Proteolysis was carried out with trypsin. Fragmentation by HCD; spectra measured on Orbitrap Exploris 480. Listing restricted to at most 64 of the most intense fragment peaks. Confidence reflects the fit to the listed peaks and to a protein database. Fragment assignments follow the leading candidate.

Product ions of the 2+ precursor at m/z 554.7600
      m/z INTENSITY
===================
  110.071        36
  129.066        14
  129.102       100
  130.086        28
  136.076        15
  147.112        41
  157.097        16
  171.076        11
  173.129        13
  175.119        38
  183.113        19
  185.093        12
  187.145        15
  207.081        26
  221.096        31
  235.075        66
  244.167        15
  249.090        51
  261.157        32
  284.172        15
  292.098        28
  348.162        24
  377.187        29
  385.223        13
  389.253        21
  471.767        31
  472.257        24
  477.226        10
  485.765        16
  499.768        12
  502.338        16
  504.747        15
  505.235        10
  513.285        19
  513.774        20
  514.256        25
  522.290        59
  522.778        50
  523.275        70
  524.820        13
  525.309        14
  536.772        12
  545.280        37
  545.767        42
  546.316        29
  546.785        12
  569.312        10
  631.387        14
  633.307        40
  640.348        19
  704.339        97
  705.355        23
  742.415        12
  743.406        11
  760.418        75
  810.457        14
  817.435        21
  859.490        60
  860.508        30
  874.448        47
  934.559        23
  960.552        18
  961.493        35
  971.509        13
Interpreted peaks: 110.071 = Imm-H; 129.102 = y1-H2O+; 130.086 = y1-NH3+; 147.112 = y1+; 171.076 = b2-CH4SO+; 207.081 = a2+; 235.075 = b2+; 284.172 = y2+; 292.098 = b3+; 385.223 = y3+; 633.307 = y5+; 640.348 = y6-CH4SO+; 704.339 = y6+; 817.435 = y7+; 874.448 = y8+; 961.493 = y9+
First choice: M(ox)SGIATM(ox)THK 0.99
Mods: oxidation on M1 and oxidation on M7
Chemical formula: C44H77N13O16S2
Share of listed intensity explained: 35%
Backbone bonds with an ion: 8 of 9
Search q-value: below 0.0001
Order taken from the database: T6-M7
Likely also present: M(ox)TVEELKNK (2+), giving 249.090 = b2+; 261.157 = y2+; 348.162 = b3+; 389.253 = y3+; 502.338 = y4+; 859.490 = y7+